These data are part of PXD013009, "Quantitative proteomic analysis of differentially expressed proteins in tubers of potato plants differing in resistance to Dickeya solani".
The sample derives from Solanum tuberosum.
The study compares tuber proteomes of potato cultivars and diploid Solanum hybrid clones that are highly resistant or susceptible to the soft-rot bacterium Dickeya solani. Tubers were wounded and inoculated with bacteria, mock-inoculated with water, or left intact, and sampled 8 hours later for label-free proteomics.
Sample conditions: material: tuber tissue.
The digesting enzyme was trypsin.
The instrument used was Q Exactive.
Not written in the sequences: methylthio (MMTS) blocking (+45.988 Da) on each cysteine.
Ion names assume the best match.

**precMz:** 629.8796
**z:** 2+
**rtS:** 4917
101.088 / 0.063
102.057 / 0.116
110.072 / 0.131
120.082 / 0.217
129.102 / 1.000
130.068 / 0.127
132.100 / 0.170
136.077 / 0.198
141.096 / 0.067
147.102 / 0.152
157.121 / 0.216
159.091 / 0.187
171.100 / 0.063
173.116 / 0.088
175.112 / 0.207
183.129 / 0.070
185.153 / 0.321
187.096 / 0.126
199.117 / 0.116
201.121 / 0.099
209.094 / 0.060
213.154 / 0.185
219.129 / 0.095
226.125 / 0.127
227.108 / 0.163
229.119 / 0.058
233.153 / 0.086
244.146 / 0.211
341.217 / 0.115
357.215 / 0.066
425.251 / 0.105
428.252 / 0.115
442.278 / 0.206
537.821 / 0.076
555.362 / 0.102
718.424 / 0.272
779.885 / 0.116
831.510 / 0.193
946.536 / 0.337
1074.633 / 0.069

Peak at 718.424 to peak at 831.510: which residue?
The step is 113.086; leucine or isoleucine (L/I) has residue mass 113.084 and matches it.

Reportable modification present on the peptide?
None to report.

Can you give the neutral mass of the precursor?
1257.745 Da, where the mass equals 2 times (m/z − 1.00728).

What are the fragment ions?
y4 = 442.278 | y5 +L = 555.362 | y6 +Y = 718.424 | y7 +I = 831.510 | y8 +D = 946.536 | y9 +K = 1074.633 | y9++ = 537.821 | b4 = 428.252 | y4-NH3 = 425.251 | internal-LKD = 357.215 | imm(Y) = 136.077

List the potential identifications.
{"ALKDIYLPGLR": "99%"}